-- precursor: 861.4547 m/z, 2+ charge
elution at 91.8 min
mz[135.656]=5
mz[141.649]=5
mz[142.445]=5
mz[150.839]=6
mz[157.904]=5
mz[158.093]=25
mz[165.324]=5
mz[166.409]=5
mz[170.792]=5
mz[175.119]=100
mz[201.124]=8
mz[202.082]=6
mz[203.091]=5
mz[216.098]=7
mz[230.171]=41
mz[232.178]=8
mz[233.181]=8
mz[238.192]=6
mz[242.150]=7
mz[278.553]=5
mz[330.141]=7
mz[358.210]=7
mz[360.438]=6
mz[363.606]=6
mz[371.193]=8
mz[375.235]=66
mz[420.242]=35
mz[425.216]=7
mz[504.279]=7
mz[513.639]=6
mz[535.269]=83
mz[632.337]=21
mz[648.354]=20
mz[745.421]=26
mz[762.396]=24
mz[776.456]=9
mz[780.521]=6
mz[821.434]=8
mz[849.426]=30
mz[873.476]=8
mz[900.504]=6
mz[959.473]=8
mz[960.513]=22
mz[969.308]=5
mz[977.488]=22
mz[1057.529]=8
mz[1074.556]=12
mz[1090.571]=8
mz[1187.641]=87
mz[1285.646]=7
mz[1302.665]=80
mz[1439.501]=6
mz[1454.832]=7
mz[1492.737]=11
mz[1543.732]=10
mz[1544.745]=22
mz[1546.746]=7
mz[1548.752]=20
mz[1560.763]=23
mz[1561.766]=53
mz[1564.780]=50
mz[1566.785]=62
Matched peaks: y1 (175.119), y3 (375.235), y4 (504.279), y5 (632.337), y6 (745.421), y7 (873.476), y8 (960.513), y9 (1074.556), y10 (1187.641), y11 (1302.665), b1 (420.242), b2 (535.269), b3 (648.354), b4 (762.396), b5 (849.426), b6 (977.488), b7 (1090.571), y1-17 (158.093), y3-17 (358.210), y9-17 (1057.529), y11-17 (1285.646), b6-18 (959.473), a5 (821.434), int(SL) (201.124), int(NS) (202.082), int(SQ) (216.098), int(QL) (242.150), int(NSQ) (330.141), int(LQE) (371.193)
Ranked matches:
* [TMTpro]-DDLNSQLQESLR: firm, 99%
Modifications: a TMTpro tag on the N-terminus
Calculated mass: 1720.8916 Da
Precursor mass error: +1.9 ppm
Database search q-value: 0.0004
Neutral mass: 1720.895 Da
Order taken from the database: S10-L11

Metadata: The biological source of the sample is Rattus norvegicus. The sample: material: whole brain. The protease used was trypsin. Spectra were acquired by HCD fragmentation; the instrument was Orbitrap Fusion.